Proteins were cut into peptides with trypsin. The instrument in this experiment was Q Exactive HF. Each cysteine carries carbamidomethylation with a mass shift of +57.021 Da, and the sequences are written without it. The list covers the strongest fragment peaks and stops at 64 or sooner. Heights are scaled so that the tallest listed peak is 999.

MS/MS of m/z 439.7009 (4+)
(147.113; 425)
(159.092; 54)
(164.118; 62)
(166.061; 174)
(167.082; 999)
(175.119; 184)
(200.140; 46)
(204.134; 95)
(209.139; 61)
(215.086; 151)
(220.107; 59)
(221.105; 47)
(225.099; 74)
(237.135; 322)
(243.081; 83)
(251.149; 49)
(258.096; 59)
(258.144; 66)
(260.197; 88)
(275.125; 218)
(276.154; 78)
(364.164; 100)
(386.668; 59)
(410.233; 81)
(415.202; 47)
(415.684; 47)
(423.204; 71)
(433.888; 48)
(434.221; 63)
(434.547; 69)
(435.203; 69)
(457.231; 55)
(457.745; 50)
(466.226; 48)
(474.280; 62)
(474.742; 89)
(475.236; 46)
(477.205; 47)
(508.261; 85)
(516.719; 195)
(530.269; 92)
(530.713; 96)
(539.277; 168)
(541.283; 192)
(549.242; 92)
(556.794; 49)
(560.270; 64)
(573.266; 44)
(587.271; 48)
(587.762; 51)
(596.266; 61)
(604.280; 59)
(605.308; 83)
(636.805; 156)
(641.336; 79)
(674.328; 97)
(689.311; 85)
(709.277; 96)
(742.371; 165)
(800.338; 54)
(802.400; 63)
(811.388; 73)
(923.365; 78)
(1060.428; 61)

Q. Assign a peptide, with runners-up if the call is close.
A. {"VHSGERPFHCNACGK": "firm"}

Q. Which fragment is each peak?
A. y1 at 147.113 | y2 at 204.134 | y3 at 364.164 | y4 at 435.203 | y5 at 549.242 | y5^2 at 275.125 | y6 at 709.277 | b2 at 237.135 | b10^2 at 604.280 | a2 at 209.139 | internal-ERPF at 530.269

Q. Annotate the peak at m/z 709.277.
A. m/z 709.277 is due to y6, that is, the last 6 residues (CNACGK), charge 1+.